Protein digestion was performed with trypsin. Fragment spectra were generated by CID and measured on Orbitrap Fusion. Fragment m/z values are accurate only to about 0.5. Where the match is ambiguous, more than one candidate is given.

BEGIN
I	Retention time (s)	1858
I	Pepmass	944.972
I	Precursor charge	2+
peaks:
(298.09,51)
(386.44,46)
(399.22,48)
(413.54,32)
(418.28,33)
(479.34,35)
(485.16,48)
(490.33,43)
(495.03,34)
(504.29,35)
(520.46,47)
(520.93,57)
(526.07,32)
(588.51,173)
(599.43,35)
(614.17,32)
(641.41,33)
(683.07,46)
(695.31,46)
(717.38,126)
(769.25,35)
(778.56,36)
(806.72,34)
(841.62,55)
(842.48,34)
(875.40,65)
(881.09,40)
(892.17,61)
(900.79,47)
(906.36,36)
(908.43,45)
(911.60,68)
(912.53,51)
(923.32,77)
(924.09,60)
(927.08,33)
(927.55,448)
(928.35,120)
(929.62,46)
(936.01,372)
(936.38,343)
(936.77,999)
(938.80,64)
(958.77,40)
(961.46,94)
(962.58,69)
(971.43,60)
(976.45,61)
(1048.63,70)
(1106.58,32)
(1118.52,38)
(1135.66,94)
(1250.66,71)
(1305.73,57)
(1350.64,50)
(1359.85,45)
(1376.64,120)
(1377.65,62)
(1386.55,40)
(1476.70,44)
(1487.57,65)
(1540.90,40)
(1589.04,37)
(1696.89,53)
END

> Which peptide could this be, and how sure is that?
QRVEAGLSSPQNTTASSR
Confidence in the match: 99%
Runners-up: none

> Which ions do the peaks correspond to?
961.46 [y9] | 1048.63 [y10] | 1305.73 [y13] | 1376.64 [y14] | 881.09 [y17 2+] | 641.41 [b6] | 841.62 [b8] | 1540.90 [b15] | 1118.52 [y11-NH3] | 1487.57 [y15-H2O] | 1250.66 [b12-NH3] | 1350.64 [b13-H2O] | 1696.89 [b17-H2O] | 485.16 [a4] | 1135.66 [y11 or b11-H2O] | 936.01 [parent-H2O 2+] | 936.77 [parent-NH3 2+] | 842.48 [b8 isotope] | 962.58 [y9 isotope] | 1377.65 [y14 isotope]

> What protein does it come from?
Uncharacterized protein (AB1Y20_016824, A0AB34ICF7), residues 109 to 126; number of other genes with the same peptide: 1.

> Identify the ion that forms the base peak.
The ion at m/z 936.77 is parent-NH3 2+, corresponding to the whole peptide after loss of ammonia.